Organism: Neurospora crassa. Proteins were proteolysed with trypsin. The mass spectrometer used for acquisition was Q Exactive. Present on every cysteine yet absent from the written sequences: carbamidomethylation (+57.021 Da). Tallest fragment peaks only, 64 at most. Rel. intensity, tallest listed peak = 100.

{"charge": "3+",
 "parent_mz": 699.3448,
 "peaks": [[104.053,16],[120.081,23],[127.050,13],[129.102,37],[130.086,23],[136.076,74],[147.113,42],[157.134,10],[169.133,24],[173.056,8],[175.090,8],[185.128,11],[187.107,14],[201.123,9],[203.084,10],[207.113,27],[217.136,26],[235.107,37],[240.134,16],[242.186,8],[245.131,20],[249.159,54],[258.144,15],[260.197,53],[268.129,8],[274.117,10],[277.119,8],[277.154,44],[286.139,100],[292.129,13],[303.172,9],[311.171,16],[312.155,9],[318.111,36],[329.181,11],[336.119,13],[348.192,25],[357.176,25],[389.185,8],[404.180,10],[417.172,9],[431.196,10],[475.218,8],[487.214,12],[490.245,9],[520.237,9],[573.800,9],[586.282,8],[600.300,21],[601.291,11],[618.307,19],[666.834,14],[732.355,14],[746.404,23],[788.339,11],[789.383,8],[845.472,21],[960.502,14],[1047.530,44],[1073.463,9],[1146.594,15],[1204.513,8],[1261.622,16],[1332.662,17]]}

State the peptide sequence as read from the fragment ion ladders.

The precursor sits at m/z 699.3448 with charge 3+, so the neutral mass is 2095.013 Da.

The y ladder begins at 19.018 (water plus a proton) and is read from the C-terminus:
y1 147.113: +128.095 = K
y2 260.197: +113.084 = L/I
y4 490.245: +230.048 = possibly D + D
y5 618.307: +128.062 = Q
y6 746.404: +128.097 = K
y7 845.472: +99.068 = V
y8 960.502: +115.030 = D
y9 1047.530: +87.028 = S
y10 1146.594: +99.064 = V
y11 1261.622: +115.028 = D
y12 1332.662: +71.040 = A
From the last y ion up to MH+: 763.36 = an open gap

b ladder, starting at 1.007 for a proton, read from the N-terminus:
b2 173.056: +172.049 = a gap (could be D + G, in either order)
b3 286.139: +113.083 = L/I
b4 357.176: +71.037 = A
b5 520.237: +163.061 = Y

b 520.237 plus y 1332.662 differs from the neutral mass plus two protons by 244.13 = a gap (could be F + P, or L/I + M, in either order)

These singly charged ions give only part of the sequence: [gap 172.049]LAY[gap 244.13]ADVSDVKQ[gap 230.048]LK. I and L are not distinguished.

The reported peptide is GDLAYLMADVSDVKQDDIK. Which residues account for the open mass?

172.049 Da is GD, whose residues add up to 172.048.
244.13 Da is LM, whose residues add up to 244.125.
230.048 Da is DD, whose residues add up to 230.054.
Its calculated mass is 2095.014 Da, and the precursor gives 2095.013.

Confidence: 99%
Peak annotations: 286.139 b3; 136.076 imm Y; 249.159 internal-YL-CO; 260.197 y2; 1047.530 y9; 277.154 internal-YL; 147.113 y1; 235.107 internal-AY; 129.102 y1-H2O; 318.111 internal-MAD; 207.113 internal-AY-CO; 217.136 internal-LM-CO; 357.176 b4; 348.192 internal-LAY; 130.086 y1-NH3; 746.404 y6; 845.472 y7; 600.300 y5-H2O; 245.131 internal-LM; 618.307 y5; 1332.662 y12; 1261.622 y11; 104.053 imm M; 258.144 a3; 1146.594 y10; 732.355 y13(2+); 666.834 y12(2+); 960.502 y8; 187.107 internal-VS; 487.214 internal-KQDD; 329.181 a4; 185.128 internal-LA; 157.134 internal-LA-CO; 203.084 internal-MA; 431.196 internal-LMAD; 490.245 y4; 573.800 y10(2+); 520.237 b5; 175.090 internal-MA-CO; 242.186 y2-H2O; 173.056 b2; 268.129 b3-H2O